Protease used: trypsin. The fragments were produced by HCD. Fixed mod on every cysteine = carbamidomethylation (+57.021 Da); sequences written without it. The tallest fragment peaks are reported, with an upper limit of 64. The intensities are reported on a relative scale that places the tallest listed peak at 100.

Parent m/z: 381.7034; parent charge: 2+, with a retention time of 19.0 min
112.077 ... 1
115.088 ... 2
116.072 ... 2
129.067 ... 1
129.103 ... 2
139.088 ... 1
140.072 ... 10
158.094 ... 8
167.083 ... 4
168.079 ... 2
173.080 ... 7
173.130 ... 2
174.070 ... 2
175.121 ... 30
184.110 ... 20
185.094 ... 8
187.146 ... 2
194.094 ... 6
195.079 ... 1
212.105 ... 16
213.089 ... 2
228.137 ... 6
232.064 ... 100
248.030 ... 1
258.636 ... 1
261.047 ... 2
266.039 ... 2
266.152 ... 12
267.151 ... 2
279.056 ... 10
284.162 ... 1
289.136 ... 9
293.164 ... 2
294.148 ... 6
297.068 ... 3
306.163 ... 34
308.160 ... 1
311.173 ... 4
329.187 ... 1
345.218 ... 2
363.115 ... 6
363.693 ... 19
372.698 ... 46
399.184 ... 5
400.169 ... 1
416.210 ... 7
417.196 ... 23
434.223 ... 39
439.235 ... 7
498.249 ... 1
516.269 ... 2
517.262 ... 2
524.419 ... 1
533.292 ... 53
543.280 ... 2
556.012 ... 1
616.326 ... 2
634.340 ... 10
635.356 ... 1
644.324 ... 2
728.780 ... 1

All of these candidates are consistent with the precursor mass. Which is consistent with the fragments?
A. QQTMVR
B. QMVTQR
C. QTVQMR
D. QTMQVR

Final answer: C, QTVQMR. Count the b and y ions that match: 2 for A, 2 for B, 7 for C and 4 for D.

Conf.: near certain, 99%
Interpreted peaks: 175.121 -> y1; 306.163 -> y2; 434.223 -> y3; 533.292 -> y4; 267.151 -> y4 2+; 634.340 -> y5; 329.187 -> b3; 158.094 -> y1-NH3; 289.136 -> y2-NH3; 416.210 -> y3-H2O; 417.196 -> y3-NH3; 516.269 -> y4-NH3; 258.636 -> y4-NH3 2+; 616.326 -> y5-H2O; 212.105 -> b2-H2O; 213.089 -> b2-NH3; 311.173 -> b3-H2O; 439.235 -> b4-H2O; 372.698 -> p-H2O 2+; 228.137 -> int(VQ)